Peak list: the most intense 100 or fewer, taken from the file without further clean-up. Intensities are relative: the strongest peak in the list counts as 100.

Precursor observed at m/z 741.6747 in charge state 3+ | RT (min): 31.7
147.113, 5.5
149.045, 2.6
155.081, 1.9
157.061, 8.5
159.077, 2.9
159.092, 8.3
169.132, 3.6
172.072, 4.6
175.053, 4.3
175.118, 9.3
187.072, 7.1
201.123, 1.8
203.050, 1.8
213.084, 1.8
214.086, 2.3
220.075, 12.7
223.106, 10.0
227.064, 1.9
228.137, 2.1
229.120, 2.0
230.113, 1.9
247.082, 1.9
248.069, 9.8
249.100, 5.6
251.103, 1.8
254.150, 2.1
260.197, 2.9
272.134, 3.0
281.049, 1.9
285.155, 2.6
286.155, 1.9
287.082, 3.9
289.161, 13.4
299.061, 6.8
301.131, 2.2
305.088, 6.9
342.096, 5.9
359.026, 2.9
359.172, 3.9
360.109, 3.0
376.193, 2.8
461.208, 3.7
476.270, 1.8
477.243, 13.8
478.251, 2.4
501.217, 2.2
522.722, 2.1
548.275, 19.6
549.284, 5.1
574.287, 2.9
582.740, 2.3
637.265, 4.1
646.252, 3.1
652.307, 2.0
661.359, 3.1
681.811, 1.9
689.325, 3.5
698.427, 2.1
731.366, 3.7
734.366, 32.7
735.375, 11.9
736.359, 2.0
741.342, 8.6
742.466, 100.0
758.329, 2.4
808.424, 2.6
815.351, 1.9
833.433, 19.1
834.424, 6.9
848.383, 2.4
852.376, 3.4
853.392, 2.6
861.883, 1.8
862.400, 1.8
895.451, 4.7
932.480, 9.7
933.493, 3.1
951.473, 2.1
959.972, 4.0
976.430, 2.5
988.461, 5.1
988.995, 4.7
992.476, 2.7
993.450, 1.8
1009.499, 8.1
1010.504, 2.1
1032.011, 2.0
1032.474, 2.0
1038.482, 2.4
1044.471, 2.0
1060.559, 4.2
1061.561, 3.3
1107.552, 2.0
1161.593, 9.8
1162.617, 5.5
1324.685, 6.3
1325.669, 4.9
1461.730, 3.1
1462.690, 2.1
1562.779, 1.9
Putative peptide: C[+57.0215]SGPVC[+57.0215]THYTQVVWATSNR
Certainty: 99%
Alternatives: none
Mods: carbamidomethylation on C1 and carbamidomethylation on C6
Molecular formula: C94H143N29O30S2
Calculated monoisotopic mass: 2221.9997 Da
Mass error: +1.2 ppm
Matched intensity: 44%
Bonds covered: 17 of 18
Protein's organism: Homo sapiens
Precursor neutral mass: 2222.002 Da
Residues whose order the peaks leave open: P4-V5
Marked peaks: 155.081: GP internal, 159.092: imm. W, 175.118: y(1), 220.075: a(2), 228.137: QV internal, 230.113: TQ internal, 248.069: b(2), 254.150: GPV internal, 272.134: y(2)-NH3, 286.155: VW internal, 287.082: b(3)-H2O, 289.161: y(2), 301.131: HY internal, 305.088: b(3), 359.172: y(3)-NH3, 376.193: y(3), 477.243: y(4), 501.217: b(5), 548.275: y(5), 637.265: b(11)-H2O^2+, 646.252: b(11)^2+, 731.366: y(12)^2+, 734.366: y(6), 735.375: y(6) iso1, 758.329: PVC[+57.0215]THY internal, 833.433: y(7), 853.392: y(14)-NH3^2+, 932.480: y(8), 959.972: y(16)^2+, 988.461: y(17)^2+, 1032.011: y(18)^2+, 1060.559: y(9), 1061.561: y(9) iso1, 1161.593: y(10), 1324.685: y(11), 1461.730: y(12), 1562.779: y(13)

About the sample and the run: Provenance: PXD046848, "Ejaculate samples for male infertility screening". Material from Homo sapiens was analysed. The protease here was trypsin. Data acquired on Q Exactive HF.